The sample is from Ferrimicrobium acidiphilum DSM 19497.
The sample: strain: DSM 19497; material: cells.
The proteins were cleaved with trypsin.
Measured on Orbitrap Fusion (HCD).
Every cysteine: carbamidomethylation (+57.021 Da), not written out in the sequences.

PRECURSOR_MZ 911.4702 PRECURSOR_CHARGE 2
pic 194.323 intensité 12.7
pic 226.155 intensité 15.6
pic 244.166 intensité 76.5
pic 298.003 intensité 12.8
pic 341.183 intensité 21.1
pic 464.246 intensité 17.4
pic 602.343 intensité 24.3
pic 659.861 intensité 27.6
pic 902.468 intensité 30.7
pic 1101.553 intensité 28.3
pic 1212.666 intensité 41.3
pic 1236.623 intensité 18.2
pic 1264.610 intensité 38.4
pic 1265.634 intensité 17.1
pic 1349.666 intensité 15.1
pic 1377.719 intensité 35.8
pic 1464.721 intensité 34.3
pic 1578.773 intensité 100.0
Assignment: SSLTDDRVNLYLSNPK - highly likely
Modifications: none; Elemental formula: C78H128N22O28; Precursor error: -0.5 ppm; Bonds covered: 7 of 15; Source protein: DUF4232 domain-containing protein (FEAC_09000, A0A0D8FWI2); Position in protein: 126-141; Observed mass: 1820.926 Da; Residues whose order the peaks leave open: S1-D5, R7-L10, P15-K16
Fragment assignments: b14 at 1578.77 | y2 at 244.17 | b11 at 1264.61 | b12 at 1377.72 | b13 at 1464.72 | parent-H2O++ at 902.47 | b10 at 1101.55 | y11++ at 659.86 | y10++ at 602.34 | y3-NH3 at 341.18 | a11 at 1236.62 | y2-H2O at 226.16